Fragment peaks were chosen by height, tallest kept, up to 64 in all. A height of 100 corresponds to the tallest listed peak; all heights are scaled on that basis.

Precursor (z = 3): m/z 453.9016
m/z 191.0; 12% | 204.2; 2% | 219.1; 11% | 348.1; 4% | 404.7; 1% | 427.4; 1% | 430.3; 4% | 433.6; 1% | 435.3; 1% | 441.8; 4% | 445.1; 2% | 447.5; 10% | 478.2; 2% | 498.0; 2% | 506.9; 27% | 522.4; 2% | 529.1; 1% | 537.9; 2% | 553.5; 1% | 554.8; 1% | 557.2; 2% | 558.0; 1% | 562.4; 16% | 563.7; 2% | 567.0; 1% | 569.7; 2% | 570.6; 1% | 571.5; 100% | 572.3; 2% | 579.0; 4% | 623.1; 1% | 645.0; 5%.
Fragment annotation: {"204.2": "y2", "557.2": "y5", "506.9": "y10++", "571.5": "y11++", "645.0": "y12++", "430.3": "y12+++", "219.1": "b2", "348.1": "b3", "579.0": "b11++", "562.4": "y11-H2O++", "191.0": "a2"}
Leading candidate: AFEGTLLAHTDGK
Confidence in the match: almost certain, 99%
Close rivals: none in contention
Modifications: none; Molecular formula: C60H94N16O20; Mass error: -0.0 ppm; Bonds covered: 5 of 12; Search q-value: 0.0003; Taxon: Clostridioides difficile; Measured neutral mass: 1358.683 Da; Stretches of unproven order: G4-A8, H9-D11, G12-K13

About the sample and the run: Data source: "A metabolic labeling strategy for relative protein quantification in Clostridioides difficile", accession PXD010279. Sample: Clostridioides difficile 630. The sample: strain: 630Δerm; material: cells; extract: cytosolic protein fraction; medium: brain heart infusion (BHI) complex medium; time: late exponential phase; internal standard: 15N-labelled cells grown on 15N-CDCM. Digestion was done with trypsin. Run on LTQ Orbitrap Velos, fragmented with CID. The fragment scans are low resolution (about ±0.5 m/z).